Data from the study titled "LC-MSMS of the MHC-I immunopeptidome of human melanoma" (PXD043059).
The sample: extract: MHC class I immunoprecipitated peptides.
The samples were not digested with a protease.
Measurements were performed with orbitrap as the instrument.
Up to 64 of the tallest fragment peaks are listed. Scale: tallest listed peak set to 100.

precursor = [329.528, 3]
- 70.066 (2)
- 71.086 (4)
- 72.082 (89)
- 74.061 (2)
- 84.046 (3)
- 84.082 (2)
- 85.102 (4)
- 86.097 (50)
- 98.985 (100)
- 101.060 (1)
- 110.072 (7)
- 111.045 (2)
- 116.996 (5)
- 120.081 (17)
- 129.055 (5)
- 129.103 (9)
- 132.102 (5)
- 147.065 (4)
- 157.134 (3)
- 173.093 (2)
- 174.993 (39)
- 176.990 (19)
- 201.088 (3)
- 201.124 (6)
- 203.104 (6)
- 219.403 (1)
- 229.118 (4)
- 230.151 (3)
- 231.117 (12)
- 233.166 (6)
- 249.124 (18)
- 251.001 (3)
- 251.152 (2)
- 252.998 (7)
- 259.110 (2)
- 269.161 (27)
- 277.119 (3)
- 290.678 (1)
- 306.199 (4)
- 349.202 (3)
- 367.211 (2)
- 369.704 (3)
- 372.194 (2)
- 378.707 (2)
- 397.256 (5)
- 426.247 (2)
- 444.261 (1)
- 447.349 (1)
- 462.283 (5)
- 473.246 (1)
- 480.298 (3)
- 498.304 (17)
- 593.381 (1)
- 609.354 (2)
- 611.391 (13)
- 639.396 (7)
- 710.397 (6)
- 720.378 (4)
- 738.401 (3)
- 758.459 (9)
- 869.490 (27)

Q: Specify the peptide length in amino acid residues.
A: It has 8 residues.

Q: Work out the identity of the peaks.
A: immonium V 72.082 | immonium T 74.061 | immonium E-H2O 84.046 | immonium K-NH3 84.082 | immonium L/I 86.097 | immonium H 110.072 | immonium F 120.081 | y1 132.102 | a2 201.124 | b2 229.118 | internal TK 230.151 | internal EF-CO 249.124 | y2-H2O 251.152 | internal EF-H2O 259.110 | y2 269.161 | internal EF 277.119 | y5 2+ 306.199 | internal TKH-H2O 349.202 | internal TKH 367.211 | y3 397.256 | y7 2+ 444.261 | y4-H2O 480.298 | y4 498.304 | y5-H2O 593.381 | y5 611.391 | y6 758.459 | y7-H2O 869.490

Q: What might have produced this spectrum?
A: VEFLTKHL, probability 99%